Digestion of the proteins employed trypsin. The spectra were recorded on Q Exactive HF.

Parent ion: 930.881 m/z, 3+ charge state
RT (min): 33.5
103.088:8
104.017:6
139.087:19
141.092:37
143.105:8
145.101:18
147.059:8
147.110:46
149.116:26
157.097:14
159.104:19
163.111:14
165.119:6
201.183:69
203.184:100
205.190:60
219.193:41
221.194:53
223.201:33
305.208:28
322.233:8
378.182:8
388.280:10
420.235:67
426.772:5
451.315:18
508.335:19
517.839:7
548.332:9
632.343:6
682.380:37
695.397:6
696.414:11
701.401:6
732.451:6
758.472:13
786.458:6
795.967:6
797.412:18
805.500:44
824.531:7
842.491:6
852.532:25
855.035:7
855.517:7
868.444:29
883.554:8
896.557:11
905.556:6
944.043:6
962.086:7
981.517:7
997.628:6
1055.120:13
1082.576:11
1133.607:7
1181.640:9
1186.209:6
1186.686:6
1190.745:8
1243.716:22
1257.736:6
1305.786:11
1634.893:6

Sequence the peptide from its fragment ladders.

Precursor m/z 930.881, charge 3+, neutral mass 2789.621 Da.

y ions: C-terminus first, starting mass water plus a proton (19.018):
y1 451.315: +432.297 = K(+304.21)
y2 508.335: +57.020 = G
y(n) 682.380: +174.045 = tentatively S + S
y(n) 797.412: +115.032 = D
y(n) 868.444: +71.032 = A
y(n) 981.517: +113.073 = L/I
y(n) 1082.576: +101.059 = T
y(n) 1181.640: +99.064 = V
Subtract the last y ion from the whole peptide (MH+): 1608.99 = an unassigned stretch

The b-ion series, read from the N-terminus, with a start of 1.007 (one proton):
b1 420.235: +419.228 = D with the terminal +304.21
b2 852.532: +432.297 = K(+304.21)

The complement of y 1181.640 lies 757.46 from b 852.532: an unassigned stretch

Sequence with mass gaps: [iTRAQ8plex]-DK[iTRAQ8plex]<gap 757.46>VTLAD<gap 174.045>GK[iTRAQ8plex]. Any L could be I.

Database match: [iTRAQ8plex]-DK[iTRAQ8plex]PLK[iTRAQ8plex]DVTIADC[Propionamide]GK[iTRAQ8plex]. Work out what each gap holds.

757.46 Da is PLK[iTRAQ8plex]D, whose residues add up to 757.464.
174.045 Da is C[Propionamide], whose residues add up to 174.046.
Whole peptide: calculated 2789.640 Da, measured 2789.621.

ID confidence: 90%
Marked peaks: cleaved tag at 305.208, b1 at 420.235, b2 2+ at 426.772, y1 at 451.315, y2 at 508.335, y3 at 682.380, y4 at 797.412, b6 2+ at 805.500, a2 at 824.531, b2 at 852.532, b7 2+ at 855.035, y5 at 868.444, b8-H2O 2+ at 896.557, b8 2+ at 905.556, b9 2+ at 962.086, y6 at 981.517, b10 2+ at 997.628, b11 2+ at 1055.120, y7 at 1082.576, y8 at 1181.640, y13 2+ at 1186.209